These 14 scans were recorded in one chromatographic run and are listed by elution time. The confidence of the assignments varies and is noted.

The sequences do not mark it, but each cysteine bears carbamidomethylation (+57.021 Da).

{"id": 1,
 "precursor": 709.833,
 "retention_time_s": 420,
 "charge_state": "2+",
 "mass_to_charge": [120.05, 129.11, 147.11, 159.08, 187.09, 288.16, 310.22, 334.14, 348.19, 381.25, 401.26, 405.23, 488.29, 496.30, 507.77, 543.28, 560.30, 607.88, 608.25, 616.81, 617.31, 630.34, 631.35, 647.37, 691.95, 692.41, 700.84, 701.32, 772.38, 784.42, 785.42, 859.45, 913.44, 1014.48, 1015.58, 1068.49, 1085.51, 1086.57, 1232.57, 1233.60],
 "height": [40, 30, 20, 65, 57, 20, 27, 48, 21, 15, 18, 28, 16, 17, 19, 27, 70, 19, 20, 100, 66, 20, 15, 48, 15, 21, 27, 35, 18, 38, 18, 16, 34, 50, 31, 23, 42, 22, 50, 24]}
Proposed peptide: SVFATEHSPDNSK
Confidence: high
Other contenders: n/a
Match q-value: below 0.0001
What each peak is: 120.05 -> immonium F, 129.11 -> y1-18, 147.11 -> y1, 159.08 -> a2, 187.09 -> b2, 334.14 -> b3, 348.19 -> y3, 405.23 -> b4, 488.29 -> b5-18, 507.77 -> y9^2+, 543.28 -> y5-17 or y10^2+, 560.30 -> y5, 607.88 -> y11-18^2+, 616.81 -> y11^2+, 630.34 -> y6-17, 647.37 -> y6, 701.32 -> p-18^2+, 772.38 -> b7, 784.42 -> y7, 785.42 -> y7 M+1, 859.45 -> b8, 913.44 -> y8, 1014.48 -> y9, 1015.58 -> y9 M+1, 1068.49 -> y10-17, 1085.51 -> y10, 1086.57 -> y10 M+1, 1232.57 -> y11, 1233.60 -> y11 M+1

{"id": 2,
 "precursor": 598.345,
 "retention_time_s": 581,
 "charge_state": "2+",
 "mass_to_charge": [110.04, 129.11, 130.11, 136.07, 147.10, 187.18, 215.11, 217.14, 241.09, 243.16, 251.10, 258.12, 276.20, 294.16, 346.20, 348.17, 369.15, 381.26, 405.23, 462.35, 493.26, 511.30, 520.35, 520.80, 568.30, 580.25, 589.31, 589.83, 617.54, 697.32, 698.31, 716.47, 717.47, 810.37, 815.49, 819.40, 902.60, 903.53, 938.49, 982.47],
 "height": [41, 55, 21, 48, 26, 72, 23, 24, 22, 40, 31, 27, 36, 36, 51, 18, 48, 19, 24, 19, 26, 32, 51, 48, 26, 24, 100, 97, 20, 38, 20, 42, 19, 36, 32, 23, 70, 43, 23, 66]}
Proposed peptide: GVHSVVIVSGGGK
Confidence: high
Other contenders: n/a
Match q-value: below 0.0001
What each peak is: 110.04 -> immonium H, 129.11 -> a2, 147.10 -> y1, 243.16 -> y3-18, 276.20 -> b3-18, 294.16 -> b3, 381.26 -> b4, 405.23 -> y5, 462.35 -> b5-18, 520.35 -> y11^2+, 589.31 -> p-18^2+, 617.54 -> y7, 716.47 -> y8, 717.47 -> y8 M+1, 815.49 -> y9, 902.60 -> y10, 903.53 -> y10 M+1

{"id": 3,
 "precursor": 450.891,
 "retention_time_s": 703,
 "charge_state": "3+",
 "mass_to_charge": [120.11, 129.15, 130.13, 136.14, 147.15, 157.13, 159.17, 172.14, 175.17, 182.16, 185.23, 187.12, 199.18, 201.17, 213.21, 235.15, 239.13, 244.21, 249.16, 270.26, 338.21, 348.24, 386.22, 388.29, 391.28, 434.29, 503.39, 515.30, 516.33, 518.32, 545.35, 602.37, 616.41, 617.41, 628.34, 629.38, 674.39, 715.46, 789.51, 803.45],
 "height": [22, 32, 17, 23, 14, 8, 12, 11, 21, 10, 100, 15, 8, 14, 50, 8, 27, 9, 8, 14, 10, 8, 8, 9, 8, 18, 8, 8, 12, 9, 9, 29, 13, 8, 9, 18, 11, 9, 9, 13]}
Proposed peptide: LCQLCAGKGTDK
Confidence: low
Other contenders: n/a
What each peak is: 129.15 -> y1-18, 147.15 -> y1, 182.16 -> y3^2+, 244.21 -> y2-18, 515.30 -> b4, 545.35 -> b10^2+, 803.45 -> b7

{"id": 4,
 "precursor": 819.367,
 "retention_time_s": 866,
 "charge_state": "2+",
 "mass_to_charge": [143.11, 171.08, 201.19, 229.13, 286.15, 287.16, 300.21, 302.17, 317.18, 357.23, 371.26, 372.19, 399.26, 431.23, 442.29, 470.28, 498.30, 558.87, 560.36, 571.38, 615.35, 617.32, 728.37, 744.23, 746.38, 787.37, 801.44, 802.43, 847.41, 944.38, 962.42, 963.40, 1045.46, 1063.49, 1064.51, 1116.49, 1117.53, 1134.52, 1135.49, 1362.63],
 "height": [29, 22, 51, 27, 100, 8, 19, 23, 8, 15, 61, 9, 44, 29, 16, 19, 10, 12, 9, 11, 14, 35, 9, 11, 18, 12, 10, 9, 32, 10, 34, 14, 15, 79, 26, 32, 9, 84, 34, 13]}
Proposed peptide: VGCM(+15.99)GEVSPYHVMR
Confidence: medium
Other contenders: VGCMGEVSPYHVM(+15.99)R [very low]
What each peak is under the best match: 317.18 -> b3, 617.32 -> b11^2+

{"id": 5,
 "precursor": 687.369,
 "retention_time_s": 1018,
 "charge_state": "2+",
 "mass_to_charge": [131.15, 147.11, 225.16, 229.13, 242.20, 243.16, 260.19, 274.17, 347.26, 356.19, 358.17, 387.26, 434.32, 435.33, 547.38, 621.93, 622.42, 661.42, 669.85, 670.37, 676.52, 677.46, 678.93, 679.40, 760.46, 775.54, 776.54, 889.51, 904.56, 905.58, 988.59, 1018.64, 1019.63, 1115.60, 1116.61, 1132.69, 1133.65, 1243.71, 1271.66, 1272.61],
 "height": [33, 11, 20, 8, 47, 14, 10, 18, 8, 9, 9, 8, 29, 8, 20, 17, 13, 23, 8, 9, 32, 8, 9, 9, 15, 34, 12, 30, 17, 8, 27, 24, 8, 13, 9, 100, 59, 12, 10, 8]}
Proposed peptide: LQNNEVEISSIK
Confidence: high
Other contenders: n/a
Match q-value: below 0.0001
What each peak is: 147.11 -> y1, 225.16 -> b2-17, 242.20 -> b2, 260.19 -> y2, 347.26 -> y3, 356.19 -> b3, 434.32 -> y4, 435.33 -> y4 M+1, 547.38 -> y5, 621.93 -> y11-18^2+, 670.37 -> a6, 676.52 -> y6, 677.46 -> y6 M+1, 775.54 -> y7, 776.54 -> y7 M+1, 904.56 -> y8, 905.58 -> y8 M+1, 1018.64 -> y9, 1019.63 -> y9 M+1, 1115.60 -> y10-17, 1116.61 -> y10-17 M+1, 1132.69 -> y10, 1133.65 -> y10 M+1, 1243.71 -> y11-17

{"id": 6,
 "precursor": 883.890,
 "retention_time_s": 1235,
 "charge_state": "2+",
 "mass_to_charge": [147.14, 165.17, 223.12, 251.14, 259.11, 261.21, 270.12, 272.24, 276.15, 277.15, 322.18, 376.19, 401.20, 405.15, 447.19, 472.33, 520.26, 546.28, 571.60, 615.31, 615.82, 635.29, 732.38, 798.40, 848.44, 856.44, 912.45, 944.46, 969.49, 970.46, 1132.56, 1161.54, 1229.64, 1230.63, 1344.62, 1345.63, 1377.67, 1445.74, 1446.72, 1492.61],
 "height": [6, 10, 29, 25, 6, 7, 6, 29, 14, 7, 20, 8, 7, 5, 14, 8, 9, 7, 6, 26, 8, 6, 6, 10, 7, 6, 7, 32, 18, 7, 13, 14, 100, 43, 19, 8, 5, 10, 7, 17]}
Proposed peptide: SYATDPYGNYYAEPR
Confidence: high
Other contenders: n/a
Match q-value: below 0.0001
What each peak is: 223.12 -> a2, 251.14 -> b2, 272.24 -> y2, 322.18 -> b3, 401.20 -> y3, 405.15 -> b4-18, 472.33 -> y4, 520.26 -> b5-18, 615.31 -> y10^2+, 798.40 -> y6 or b7, 912.45 -> y7, 969.49 -> y8 or b9, 1132.56 -> y9 or b10, 1229.64 -> y10, 1230.63 -> y10 M+1, 1344.62 -> y11, 1345.63 -> y11 M+1, 1445.74 -> y12, 1446.72 -> y12 M+1

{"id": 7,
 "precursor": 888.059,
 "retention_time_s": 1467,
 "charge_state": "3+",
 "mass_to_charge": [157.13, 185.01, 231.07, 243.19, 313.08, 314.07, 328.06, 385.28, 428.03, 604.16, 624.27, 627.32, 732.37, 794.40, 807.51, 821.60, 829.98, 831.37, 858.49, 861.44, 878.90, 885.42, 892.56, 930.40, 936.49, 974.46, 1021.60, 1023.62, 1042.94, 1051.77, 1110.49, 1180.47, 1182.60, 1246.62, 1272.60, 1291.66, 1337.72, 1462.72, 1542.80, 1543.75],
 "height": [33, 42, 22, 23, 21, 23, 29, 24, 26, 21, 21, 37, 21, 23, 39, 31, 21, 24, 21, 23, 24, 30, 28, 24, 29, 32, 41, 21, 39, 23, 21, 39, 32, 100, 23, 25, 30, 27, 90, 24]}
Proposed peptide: unknown

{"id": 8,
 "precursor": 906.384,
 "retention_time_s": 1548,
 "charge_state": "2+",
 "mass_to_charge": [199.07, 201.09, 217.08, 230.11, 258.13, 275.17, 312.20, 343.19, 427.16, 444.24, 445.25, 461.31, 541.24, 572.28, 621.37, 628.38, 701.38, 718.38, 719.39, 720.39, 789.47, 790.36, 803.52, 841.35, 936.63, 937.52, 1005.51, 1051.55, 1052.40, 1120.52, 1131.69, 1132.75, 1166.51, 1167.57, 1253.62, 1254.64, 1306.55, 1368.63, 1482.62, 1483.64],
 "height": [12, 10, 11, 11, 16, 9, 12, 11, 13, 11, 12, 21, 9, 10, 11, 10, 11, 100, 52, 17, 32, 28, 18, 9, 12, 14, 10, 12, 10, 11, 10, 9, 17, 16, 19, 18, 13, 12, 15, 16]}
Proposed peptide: ESIDNSDDFAPCWQK
Confidence: high
Other contenders: n/a
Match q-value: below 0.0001
What each peak is: 199.07 -> b2-18, 217.08 -> b2, 258.13 -> y2-17, 275.17 -> y2, 312.20 -> b3-18, 427.16 -> b4-18, 444.24 -> y3-17, 445.25 -> b4, 461.31 -> y3, 541.24 -> b5-18, 621.37 -> y4, 628.38 -> b6-18, 701.38 -> y5-17, 718.38 -> y5, 719.39 -> y5 M+1, 789.47 -> y6, 936.63 -> y7, 1005.51 -> b9-18, 1051.55 -> y8, 1052.40 -> y8 M+1, 1166.51 -> y9, 1253.62 -> y10, 1254.64 -> y10 M+1, 1482.62 -> y12, 1483.64 -> y12 M+1

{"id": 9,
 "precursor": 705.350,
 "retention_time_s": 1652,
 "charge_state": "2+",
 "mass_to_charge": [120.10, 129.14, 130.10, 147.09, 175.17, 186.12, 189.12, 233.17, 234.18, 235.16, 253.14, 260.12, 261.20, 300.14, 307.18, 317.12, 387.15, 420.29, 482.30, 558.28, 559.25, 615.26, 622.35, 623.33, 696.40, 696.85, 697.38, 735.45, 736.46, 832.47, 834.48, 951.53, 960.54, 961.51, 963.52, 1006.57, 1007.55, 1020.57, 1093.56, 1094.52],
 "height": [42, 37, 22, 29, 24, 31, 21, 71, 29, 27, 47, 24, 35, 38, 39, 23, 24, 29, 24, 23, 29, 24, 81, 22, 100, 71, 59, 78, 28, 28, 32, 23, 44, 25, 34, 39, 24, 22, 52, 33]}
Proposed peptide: KLGQNTGTCFQR
Confidence: very low
Other contenders: n/a
What each peak is: 120.10 -> immonium F, 175.17 -> y1, 696.40 -> p-18^2+, 960.54 -> b9, 961.51 -> b9 M+1

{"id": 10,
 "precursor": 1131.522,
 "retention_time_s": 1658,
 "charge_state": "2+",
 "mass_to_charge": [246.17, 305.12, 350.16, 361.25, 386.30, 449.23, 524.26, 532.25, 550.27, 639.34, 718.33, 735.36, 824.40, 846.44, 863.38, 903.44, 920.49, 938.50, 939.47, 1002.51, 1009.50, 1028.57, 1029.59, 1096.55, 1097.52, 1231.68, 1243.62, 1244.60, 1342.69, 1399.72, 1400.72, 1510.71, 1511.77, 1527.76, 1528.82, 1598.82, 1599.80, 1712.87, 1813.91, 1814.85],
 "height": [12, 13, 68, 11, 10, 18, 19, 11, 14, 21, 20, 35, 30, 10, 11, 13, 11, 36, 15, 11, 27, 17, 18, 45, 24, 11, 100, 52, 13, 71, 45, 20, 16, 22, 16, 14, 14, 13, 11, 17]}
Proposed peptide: DAYVTNAQGVFSANGQDYDVK
Confidence: high
Other contenders: n/a
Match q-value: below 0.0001
What each peak is: 246.17 -> y2, 350.16 -> b3, 361.25 -> y3, 449.23 -> b4, 524.26 -> y4, 532.25 -> b5-18, 550.27 -> b5, 639.34 -> y5, 718.33 -> b7-17, 735.36 -> b7, 824.40 -> y7, 846.44 -> b8-17, 863.38 -> b8, 903.44 -> b9-17, 920.49 -> b9, 938.50 -> y8, 939.47 -> y8 M+1, 1002.51 -> b10-17, 1009.50 -> y9, 1029.59 -> y19-18^2+, 1096.55 -> y10, 1097.52 -> y10 M+1, 1243.62 -> y11, 1244.60 -> y11 M+1, 1342.69 -> y12, 1399.72 -> y13, 1400.72 -> y13 M+1, 1510.71 -> y14-17, 1511.77 -> y14-17 M+1, 1527.76 -> y14, 1528.82 -> y14 M+1, 1598.82 -> y15, 1599.80 -> y15 M+1, 1712.87 -> y16, 1813.91 -> y17

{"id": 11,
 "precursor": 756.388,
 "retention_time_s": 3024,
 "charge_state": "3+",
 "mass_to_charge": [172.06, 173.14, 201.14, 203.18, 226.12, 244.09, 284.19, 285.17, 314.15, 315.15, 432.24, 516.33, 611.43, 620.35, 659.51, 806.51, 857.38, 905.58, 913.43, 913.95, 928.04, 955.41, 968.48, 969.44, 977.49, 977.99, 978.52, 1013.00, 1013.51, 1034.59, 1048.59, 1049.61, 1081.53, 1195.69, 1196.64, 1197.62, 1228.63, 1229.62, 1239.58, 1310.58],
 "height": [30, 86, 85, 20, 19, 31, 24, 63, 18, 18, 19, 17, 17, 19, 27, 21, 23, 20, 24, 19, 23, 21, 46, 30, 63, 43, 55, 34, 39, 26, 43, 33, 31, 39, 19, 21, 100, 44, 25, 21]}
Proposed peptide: SIITGDGADELFAGYNFLVHK
Confidence: fairly high
Other contenders: n/a
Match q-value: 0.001
What each peak is: 173.14 -> a2, 201.14 -> b2, 284.19 -> y2, 314.15 -> b3, 977.49 -> y8 or y18^2+, 1048.59 -> y9, 1049.61 -> y9 M+1, 1195.69 -> y10, 1196.64 -> y10 M+1

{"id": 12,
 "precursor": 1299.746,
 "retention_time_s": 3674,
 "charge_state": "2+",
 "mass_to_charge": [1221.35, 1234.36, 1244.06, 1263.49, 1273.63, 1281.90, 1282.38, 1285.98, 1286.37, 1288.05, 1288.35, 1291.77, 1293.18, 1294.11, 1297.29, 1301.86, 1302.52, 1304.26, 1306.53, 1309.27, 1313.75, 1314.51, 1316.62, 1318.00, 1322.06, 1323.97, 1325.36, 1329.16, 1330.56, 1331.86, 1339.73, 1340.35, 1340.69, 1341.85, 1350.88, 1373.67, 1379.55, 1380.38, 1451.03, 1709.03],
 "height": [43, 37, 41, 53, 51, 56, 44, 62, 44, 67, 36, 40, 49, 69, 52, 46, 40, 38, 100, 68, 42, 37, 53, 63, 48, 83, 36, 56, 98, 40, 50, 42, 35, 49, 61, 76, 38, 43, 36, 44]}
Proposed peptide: SIVVQSIYPPVDTNLIQALSLISK
Confidence: low
Other contenders: n/a
What each peak is: 1709.03 -> y16

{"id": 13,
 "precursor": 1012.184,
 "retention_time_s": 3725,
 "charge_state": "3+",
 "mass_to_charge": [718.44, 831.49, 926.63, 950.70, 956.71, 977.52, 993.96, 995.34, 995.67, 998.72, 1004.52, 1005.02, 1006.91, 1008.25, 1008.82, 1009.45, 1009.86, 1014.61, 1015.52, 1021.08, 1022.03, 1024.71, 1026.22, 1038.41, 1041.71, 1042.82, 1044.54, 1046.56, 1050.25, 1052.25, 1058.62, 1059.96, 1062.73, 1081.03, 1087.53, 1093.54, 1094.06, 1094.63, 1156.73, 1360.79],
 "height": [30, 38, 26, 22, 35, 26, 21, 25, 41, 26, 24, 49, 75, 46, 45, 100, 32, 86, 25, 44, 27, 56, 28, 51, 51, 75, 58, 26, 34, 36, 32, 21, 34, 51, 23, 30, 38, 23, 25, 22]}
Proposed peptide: LSLHGVLYCLDVLDMTEKEIDIMAQK
Confidence: low
Other contenders: n/a
What each peak is: 1044.54 -> b18^2+, 1156.73 -> b10 or b20-18^2+

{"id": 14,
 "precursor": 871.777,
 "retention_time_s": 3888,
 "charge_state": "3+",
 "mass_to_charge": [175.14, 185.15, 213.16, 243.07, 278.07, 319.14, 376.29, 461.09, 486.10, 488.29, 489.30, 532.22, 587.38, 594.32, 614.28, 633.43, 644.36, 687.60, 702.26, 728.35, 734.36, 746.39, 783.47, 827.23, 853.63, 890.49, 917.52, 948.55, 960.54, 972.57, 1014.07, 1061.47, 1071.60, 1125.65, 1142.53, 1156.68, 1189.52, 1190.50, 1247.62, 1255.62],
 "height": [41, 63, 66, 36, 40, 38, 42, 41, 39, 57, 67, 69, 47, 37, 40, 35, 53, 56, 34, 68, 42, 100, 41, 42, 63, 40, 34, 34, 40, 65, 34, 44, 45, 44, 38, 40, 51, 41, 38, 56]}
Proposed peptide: DSDANPLLGLELGQETDASVVGLNGK picked at isotope +1
Confidence: very low
Other contenders: n/a
What each peak is: 175.14 -> a2, 488.29 -> y5, 587.38 -> y6, 827.23 -> b16^2+, 1125.65 -> b11, 1189.52 -> y12, 1190.50 -> y12 M+1

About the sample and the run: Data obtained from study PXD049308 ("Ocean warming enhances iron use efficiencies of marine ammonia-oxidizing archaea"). This one is from Nitrosopumilus maritimus SCM1. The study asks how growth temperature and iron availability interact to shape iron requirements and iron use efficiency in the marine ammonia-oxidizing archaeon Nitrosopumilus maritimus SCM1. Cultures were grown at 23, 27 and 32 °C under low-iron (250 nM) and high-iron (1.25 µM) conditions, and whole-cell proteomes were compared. Experimental condition: strain: SCM1; material: whole cells; medium: trace metal clean medium with 1 mM ammonia. The proteins had been digested by trypsin. The experiment used Orbitrap Fusion as its mass spectrometer. MS2 resolution: low (0.5 m/z tolerance).